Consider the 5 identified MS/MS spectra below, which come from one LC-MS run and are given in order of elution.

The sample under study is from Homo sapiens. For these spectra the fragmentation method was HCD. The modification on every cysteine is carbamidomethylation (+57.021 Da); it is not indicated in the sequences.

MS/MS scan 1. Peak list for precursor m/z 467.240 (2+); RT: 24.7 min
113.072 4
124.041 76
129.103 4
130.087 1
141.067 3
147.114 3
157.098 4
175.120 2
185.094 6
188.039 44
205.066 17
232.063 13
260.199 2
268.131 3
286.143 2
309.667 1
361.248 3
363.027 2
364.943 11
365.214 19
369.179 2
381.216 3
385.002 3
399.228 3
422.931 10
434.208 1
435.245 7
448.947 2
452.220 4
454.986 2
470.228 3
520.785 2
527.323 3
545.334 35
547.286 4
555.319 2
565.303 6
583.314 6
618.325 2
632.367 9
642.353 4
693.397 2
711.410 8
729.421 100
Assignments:
147.114  y1 +K
260.199  y2 +L
361.248  y3 +T
545.334  y5 +PS
632.367  y6 +S
729.421  y7 +P
365.214  y7++
205.066  b2 +GM[+15.9949]
129.103  y1-H2O
130.087  y1-NH3
527.323  y5-H2O
711.410  y7-H2O
141.067  b2-CH4SO
435.245  precursor-CH4SO++
157.098  internal PS-CO
185.094  internal PS
268.131  internal PST-H2O
286.143  internal PST
369.179  internal PSPS
399.228  internal PSTL
470.228  internal PSPST
583.314  internal PSPSTL
Peptide call: GM[+15.9949]PSPSTLK, 90%
Cleavages seen: 6 of 8
Organism: Homo sapiens
Order not shown by the fragments: G1-M2, P5-S6

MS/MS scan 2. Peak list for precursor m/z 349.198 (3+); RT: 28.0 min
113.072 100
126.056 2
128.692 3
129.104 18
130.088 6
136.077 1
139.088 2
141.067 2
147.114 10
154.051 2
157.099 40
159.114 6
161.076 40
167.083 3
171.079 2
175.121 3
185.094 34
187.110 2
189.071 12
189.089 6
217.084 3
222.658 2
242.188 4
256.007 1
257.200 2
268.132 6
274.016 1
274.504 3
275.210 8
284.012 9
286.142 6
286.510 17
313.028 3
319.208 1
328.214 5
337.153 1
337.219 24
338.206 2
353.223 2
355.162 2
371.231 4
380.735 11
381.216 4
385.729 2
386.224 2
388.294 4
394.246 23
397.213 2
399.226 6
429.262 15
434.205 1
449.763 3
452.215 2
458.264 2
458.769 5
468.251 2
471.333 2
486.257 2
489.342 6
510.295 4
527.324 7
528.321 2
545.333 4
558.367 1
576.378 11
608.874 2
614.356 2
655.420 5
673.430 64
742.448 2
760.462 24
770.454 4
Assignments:
147.114  y1 +K
275.210  y2 +K
388.294  y3 +L
489.342  y4 +T
576.378  y5 +S
673.430  y6 +P
337.219  y6++
760.462  y7 +S
380.735  y7++
429.262  y8++ +P
286.510  y8+++
189.071  b2 +GM
129.104  y1-H2O
130.088  y1-NH3
257.200  y2-H2O
471.333  y4-H2O
558.367  y5-H2O
655.420  y6-H2O
328.214  y6-H2O++
742.448  y7-H2O
161.076  a2
157.099  internal PS-CO
167.083  internal PS-H2O
171.079  internal ST-H2O
185.094  internal PS
189.089  internal ST
242.188  internal LK
268.132  internal PST-H2O
286.142  internal PST
399.226  internal PSTL
527.324  internal PSTLK
Peptide call: GMPSPSTLKK, 99%
Cleavages seen: 8 of 9
Organism: Homo sapiens
Order not shown by the fragments: G1-M2

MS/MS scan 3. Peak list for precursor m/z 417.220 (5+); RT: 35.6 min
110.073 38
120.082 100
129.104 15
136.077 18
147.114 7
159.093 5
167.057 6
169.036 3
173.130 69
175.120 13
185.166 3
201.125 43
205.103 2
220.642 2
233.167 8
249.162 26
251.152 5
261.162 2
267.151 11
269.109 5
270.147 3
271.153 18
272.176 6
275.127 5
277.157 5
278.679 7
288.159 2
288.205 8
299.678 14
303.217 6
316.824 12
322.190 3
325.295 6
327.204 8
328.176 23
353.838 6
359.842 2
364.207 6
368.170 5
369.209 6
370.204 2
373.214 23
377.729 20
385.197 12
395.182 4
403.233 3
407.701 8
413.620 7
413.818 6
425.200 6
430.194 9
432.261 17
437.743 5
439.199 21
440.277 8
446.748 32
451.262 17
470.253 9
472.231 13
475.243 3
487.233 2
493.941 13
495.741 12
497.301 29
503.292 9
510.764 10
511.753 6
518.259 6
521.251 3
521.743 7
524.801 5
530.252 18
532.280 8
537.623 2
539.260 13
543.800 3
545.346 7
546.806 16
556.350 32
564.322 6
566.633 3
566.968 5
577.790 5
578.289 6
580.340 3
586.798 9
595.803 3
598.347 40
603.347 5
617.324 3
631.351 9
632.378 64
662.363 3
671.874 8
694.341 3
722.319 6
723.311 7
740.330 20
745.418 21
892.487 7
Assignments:
147.114  y1 +K
303.217  y2 +R
440.277  y3 +H
220.642  y3++
497.301  y4 +G
598.347  y5 +T
299.678  y5++
745.418  y6 +F
373.214  y6++
892.487  y7 +F
446.748  y7++
503.292  y8++ +L
546.806  y9++ +S
603.347  y10++ +L
671.874  y11++ +H
493.941  y12+++ +H
537.623  y13+++ +M
566.633  y14+++ +S
271.153  b2 +RN
328.176  b3 +G
385.197  b4 +G
472.231  b5 +S
740.330  b7 +MH
439.199  b8++ +H
495.741  b9++ +L
539.260  b10++ +S
359.842  b10+++
595.803  b11++ +L
129.104  y1-H2O
580.340  y5-H2O
364.207  y6-H2O++
437.743  y7-H2O++
368.170  b4-NH3
722.319  b7-H2O
723.311  b7-NH3
430.194  b8-H2O++
487.233  b9-NH3++
530.252  b10-H2O++
586.798  b11-H2O++
413.620  precursor-H2O^5
413.818  precursor-NH3^5
173.130  internal LS-CO
201.125  internal LS
233.167  internal LF-CO
251.152  internal HL
261.162  internal LF
269.109  internal MH
275.127  internal HH
475.243  internal HHLS
110.073  imm(H)
120.082  imm(F)
566.968  y14+++ isotope
Peptide call: RNGGSMHHLSLFFTGHRK, 99%
Cleavages seen: 16 of 17
Organism: Homo sapiens
Order not shown by the fragments: R1-N2

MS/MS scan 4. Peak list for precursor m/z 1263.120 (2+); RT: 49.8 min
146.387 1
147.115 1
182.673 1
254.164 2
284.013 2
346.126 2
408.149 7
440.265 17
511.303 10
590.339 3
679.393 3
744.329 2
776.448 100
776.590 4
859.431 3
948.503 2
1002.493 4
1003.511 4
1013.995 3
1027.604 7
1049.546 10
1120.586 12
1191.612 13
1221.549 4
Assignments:
440.265  y4
511.303  y5 +A
679.393  y7 +PA
776.448  y8 +P
948.503  y10 +GD
1049.546  y11 +T
1120.586  y12 +A
1191.612  y13 +A
1221.549  b12
744.329  b7-H2O
254.164  internal PR
346.126  internal TED
Peptide call: ALTEDTMSSGDLLAATGDPPAAPRPA, 90%
Cleavages seen: 9 of 25
Organism: Homo sapiens
Order not shown by the fragments: A1-L12, G17-D18, P20-A21, P23-A26

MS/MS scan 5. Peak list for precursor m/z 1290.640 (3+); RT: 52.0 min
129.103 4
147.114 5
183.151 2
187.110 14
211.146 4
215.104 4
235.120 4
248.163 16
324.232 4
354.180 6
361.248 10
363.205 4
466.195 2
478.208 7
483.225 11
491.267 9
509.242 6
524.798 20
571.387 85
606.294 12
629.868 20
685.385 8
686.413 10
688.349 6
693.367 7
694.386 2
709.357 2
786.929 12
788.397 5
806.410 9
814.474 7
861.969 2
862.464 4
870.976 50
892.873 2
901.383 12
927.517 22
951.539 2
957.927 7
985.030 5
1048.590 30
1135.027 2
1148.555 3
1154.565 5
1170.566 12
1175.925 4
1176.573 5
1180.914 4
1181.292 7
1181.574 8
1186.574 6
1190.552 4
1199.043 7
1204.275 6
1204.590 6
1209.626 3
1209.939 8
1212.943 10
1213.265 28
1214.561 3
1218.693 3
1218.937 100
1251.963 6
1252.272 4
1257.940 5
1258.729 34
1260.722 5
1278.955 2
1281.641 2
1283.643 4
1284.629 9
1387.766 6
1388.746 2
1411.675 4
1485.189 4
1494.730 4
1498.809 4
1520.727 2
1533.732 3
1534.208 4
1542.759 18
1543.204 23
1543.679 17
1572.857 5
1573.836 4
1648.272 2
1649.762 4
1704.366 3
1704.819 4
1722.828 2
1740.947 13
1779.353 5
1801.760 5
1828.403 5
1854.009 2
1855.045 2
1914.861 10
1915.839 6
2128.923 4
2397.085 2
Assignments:
147.114  y1 +K
248.163  y2 +T
361.248  y3 +L
571.387  y5 +PL
686.413  y6 +D
814.474  y7 +Q
951.539  y8 +H
1048.590  y9 +P
524.798  y9++
1258.729  y11 +PL
629.868  y11++
1387.766  y12 +E
694.386  y12++
1572.857  y14 +GQ
786.929  y14++
1740.947  y16 +PA
870.976  y16++
927.517  y17++ +L
985.030  y18++ +D
129.103  y1-H2O
685.385  y12-H2O++
1498.809  y13-NH3
861.969  y16-H2O++
862.464  y16-NH3++
1828.403  y33-H2O++
1411.675  b13-H2O
1284.629  precursor-H2O+++
183.151  internal LP-CO
211.146  internal LP
235.120  internal PH
324.232  internal PLL
354.180  internal PAGQ
363.205  internal PPPA
478.208  internal PHQD
483.225  internal PAGQE
491.267  internal PPPAQ
509.242  internal PPAQD
606.294  internal PPPAQD
688.349  internal PLPHQD
Peptide call: VPPCQEPPPAQDLSPCQDLPAGQEPLPHQDPLLTK, 90%
Cleavages seen: 14 of 34
Organism: Homo sapiens
Order not shown by the fragments: V1-Q17, P20-A21, G22-Q23, P25-L26, P31-L32